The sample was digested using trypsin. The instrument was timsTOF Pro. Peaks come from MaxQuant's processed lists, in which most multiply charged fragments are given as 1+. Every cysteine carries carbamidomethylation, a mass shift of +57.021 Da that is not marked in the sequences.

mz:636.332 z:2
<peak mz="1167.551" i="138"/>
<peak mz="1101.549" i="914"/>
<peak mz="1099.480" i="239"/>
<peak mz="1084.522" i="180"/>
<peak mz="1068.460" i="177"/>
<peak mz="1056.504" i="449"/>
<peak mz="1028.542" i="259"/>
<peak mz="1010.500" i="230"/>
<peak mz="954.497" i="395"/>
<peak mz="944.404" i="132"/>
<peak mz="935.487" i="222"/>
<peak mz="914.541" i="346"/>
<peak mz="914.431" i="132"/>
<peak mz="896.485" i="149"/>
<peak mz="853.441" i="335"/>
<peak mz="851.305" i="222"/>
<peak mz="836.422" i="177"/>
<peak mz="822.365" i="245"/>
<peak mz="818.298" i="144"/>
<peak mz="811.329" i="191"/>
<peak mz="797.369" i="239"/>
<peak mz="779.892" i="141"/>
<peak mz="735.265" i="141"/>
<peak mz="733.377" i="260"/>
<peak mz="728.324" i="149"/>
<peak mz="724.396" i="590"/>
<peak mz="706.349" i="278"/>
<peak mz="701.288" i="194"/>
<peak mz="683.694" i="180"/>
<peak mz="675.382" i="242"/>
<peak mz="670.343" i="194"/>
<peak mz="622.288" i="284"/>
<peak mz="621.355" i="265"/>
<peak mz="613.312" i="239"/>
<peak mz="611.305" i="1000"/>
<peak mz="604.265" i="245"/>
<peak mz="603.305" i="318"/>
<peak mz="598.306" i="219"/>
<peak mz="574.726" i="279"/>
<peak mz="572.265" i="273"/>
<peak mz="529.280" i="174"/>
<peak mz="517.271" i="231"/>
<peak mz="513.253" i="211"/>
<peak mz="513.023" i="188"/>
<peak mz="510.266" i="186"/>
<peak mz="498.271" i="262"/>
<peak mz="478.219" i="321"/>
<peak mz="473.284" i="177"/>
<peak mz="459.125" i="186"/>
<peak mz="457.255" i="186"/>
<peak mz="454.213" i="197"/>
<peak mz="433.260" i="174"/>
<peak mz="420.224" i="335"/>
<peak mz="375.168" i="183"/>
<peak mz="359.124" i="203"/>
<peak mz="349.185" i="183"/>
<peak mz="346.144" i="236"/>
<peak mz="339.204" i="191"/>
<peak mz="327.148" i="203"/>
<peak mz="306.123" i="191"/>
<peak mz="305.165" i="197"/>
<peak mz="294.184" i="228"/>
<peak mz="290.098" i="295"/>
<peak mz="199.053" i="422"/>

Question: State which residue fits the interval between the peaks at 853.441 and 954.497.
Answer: The gap comes to 101.056. The residue that fits is threonine (T), residue mass 101.048.

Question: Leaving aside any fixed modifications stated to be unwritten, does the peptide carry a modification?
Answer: None.

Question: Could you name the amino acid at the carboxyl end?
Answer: R, arginine.

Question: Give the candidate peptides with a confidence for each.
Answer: AVFTEITTFSR
Est. probability: 99%

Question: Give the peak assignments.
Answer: 510.266 y4, 611.305 y5, 724.396 y6, 836.422 y7-NH3, 853.441 y7, 954.497 y8, 1010.500 b9, 1084.522 y9-NH3, 1101.549 y9

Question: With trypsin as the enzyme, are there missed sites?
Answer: Missed sites: 0.

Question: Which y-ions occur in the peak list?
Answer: y4, y5, y6, y7, y8 and y9.

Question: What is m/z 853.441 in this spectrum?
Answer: The peak at m/z 853.441 is y7: the last 7 residues (EITTFSR), charge 1+.